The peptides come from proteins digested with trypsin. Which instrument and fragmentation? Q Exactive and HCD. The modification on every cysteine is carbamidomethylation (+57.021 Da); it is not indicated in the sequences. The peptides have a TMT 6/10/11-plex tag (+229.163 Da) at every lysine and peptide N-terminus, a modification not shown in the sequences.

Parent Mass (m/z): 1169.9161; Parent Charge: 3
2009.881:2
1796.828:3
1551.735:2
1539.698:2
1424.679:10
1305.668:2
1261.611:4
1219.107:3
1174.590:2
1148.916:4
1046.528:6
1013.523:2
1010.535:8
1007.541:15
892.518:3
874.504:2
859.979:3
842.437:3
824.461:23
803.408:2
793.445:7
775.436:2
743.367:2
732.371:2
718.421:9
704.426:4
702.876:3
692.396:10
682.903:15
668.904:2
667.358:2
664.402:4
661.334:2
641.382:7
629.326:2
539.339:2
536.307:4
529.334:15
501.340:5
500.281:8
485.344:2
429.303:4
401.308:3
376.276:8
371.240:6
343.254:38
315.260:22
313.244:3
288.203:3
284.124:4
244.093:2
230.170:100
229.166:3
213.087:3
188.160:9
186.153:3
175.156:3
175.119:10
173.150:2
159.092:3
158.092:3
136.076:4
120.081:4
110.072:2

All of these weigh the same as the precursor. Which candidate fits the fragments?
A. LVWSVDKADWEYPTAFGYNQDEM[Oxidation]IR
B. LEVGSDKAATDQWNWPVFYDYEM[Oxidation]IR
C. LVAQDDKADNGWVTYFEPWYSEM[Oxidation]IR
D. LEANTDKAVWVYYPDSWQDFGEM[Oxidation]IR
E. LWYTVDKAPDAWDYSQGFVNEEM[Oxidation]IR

Option E. How many b and y ions does each candidate match? 3 for A, 3 for B, 4 for C, 3 for D and 13 for E.

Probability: 0.99
Identified fragments: 120.08 -> immonium F | 136.08 -> immonium Y | 158.09 -> y1-NH3 | 159.09 -> immonium W | 175.12 -> y1 | 213.09 -> internal PD | 230.17 -> intact tag | 244.09 -> internal NE | 284.12 -> internal APD | 288.20 -> y2 | 315.26 -> a1 | 343.25 -> b1 | 371.24 -> y3-CH4SO | 401.31 -> internal KA-CO | 429.30 -> internal KA | 500.28 -> y4-CH4SO | 501.34 -> a2 | 529.33 -> b2 | 629.33 -> y5-CH4SO | 641.38 -> internal DKAP | 664.40 -> a3 | 682.90 -> b7²⁺ | 692.40 -> b3 | 718.42 -> b8²⁺ | 743.37 -> y6-CH4SO | 775.44 -> b4-H2O | 793.45 -> b4 | 824.46 -> b10²⁺ | 842.44 -> y7-CH4SO | 859.98 -> b11²⁺ | 874.50 -> b5-H2O | 892.52 -> b5 | 1007.54 -> b6 | 1010.54 -> b13²⁺ | 1046.53 -> y9-CH4SO | 1174.59 -> y10-CH4SO | 1219.11 -> b17-H2O²⁺ | 1261.61 -> y11-CH4SO | 1424.68 -> y12-CH4SO | 1796.83 -> y15-CH4SO